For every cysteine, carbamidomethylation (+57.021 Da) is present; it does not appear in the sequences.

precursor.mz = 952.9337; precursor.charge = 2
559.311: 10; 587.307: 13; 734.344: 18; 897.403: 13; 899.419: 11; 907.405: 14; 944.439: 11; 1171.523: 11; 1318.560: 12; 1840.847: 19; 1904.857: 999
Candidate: K[+72.0211]GTDIM[+15.9949]YTGTLDCWR
Confidence in the match: very low, 35%
Interpreted peaks: y7+ (907.405) | y9+ (1171.523) | y10+ (1318.560) | b5+ (587.307) | b6+ (734.344) | b7+ (897.403) | a5+ (559.311) | precursor+ (1904.857)

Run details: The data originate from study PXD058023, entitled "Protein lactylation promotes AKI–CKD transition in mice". The biological material was derived from Mus musculus. Recorded for this sample: material: kidney. Digestion was done with trypsin. Data were collected on timsTOF Pro. The software merged each recognised isotope cluster into one peak at charge 1.